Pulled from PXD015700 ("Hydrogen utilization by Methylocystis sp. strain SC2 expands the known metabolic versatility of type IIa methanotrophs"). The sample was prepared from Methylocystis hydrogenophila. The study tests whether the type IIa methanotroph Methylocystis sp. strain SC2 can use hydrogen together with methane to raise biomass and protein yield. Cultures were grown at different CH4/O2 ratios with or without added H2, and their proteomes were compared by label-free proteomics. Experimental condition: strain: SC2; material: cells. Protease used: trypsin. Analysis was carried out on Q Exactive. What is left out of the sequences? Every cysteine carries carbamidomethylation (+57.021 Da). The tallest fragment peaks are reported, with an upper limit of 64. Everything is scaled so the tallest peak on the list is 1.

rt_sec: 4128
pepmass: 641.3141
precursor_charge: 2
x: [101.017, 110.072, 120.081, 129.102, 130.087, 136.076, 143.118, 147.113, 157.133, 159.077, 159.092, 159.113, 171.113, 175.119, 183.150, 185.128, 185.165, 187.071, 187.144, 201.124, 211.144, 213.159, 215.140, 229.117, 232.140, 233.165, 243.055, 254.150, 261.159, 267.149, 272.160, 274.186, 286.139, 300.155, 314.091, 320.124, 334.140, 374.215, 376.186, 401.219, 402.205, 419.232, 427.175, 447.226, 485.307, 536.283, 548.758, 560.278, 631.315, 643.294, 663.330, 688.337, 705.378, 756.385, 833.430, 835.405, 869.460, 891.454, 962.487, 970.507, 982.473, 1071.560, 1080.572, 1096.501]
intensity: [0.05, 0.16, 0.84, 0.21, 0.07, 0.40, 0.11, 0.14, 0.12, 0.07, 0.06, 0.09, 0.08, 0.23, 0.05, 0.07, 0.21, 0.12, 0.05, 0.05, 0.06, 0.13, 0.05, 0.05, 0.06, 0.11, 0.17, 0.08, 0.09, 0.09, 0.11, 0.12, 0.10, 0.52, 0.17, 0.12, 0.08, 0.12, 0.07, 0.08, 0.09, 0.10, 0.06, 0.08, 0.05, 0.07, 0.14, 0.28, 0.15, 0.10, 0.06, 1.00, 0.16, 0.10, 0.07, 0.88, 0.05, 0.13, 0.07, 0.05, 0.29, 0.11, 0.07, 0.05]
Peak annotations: 175.119 y1+ +R; 232.140 y2+ +G; 374.215 y4+ +AA; 560.278 y6+ +GE; 631.315 y7+ +A; 688.337 y8+ +G; 835.405 y9+ +F; 982.473 y10+ +F; 187.071 b2+ +AD; 300.155 b3+ +L; 447.226 b4+ +F; 159.077 a2+; 272.160 a3+; 419.232 a4+; 201.124 internal DL-CO; 229.117 internal DL; 233.165 internal LF-CO; 261.159 internal LF; 376.186 internal DLF; 120.081 Imm-F
Matches:
1. ADLFFGAGEAAGR - confident
PTMs: none | Elemental formula: C57H84N16O18 | Error: -1.0 ppm | Bonds covered: 9 of 12 | Precursor neutral mass: 1280.614 Da | Order taken from the database: A1-D2, G8-E9